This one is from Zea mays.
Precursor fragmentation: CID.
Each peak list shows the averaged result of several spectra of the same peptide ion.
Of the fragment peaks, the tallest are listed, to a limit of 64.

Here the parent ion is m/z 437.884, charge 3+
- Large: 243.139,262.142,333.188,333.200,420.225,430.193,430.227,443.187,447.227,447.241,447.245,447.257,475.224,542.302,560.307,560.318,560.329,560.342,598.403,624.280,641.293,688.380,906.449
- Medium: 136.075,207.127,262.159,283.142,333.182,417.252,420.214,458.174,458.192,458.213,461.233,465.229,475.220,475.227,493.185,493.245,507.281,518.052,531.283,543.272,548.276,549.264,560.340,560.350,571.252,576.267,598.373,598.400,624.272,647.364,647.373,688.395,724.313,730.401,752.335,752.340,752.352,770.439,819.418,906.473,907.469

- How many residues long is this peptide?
  Peptide length = 11 residues.

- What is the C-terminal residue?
  R, that is, arginine.

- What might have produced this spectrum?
  - IEYSMQLNASR (99%)

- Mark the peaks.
  136.075 = Imm-Y, 243.139 = b2, 262.159 = y2, 333.188 = y3, 430.193 = y4-NH3, 447.227 = y4, 465.229 = a4, 475.220 = b4-H2O, 493.245 = b4, 542.302 = y5-H2O, 560.318 = y5, 624.272 = b5, 688.380 = y6, 752.335 = b6, 819.418 = y7, 906.449 = y8

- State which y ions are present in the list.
  y2, y3, y4, y5, y6, y7 and y8.

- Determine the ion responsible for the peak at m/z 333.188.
  At m/z 333.188 the ion is y3, which denotes the last 3 residues (ASR), charge 1+.